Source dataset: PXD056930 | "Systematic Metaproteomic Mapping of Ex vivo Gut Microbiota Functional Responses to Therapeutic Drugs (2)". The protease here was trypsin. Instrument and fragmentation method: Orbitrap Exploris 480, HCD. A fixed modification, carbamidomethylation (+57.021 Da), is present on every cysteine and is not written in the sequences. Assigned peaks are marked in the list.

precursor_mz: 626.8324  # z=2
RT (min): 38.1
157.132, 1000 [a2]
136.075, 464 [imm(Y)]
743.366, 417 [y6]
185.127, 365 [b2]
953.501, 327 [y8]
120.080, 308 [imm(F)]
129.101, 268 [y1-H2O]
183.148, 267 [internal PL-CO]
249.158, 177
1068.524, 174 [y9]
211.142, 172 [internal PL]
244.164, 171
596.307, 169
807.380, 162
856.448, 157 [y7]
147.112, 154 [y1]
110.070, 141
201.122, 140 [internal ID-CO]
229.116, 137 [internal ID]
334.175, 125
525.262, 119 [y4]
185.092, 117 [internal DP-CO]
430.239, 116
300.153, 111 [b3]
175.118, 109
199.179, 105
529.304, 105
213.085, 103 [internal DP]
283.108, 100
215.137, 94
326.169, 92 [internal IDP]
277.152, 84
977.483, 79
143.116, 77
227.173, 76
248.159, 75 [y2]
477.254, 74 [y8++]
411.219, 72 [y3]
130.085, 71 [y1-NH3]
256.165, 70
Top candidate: AIDPLFANYTK
Confidence: 99%
Monoisotopic mass: 1251.6499 Da | Error: +0.2 ppm | Backbone bonds with an ion: 8 of 10 | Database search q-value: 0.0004 | Observed mass: 1251.650 Da | Residues the ladder does not order: A1-I2, F6-A7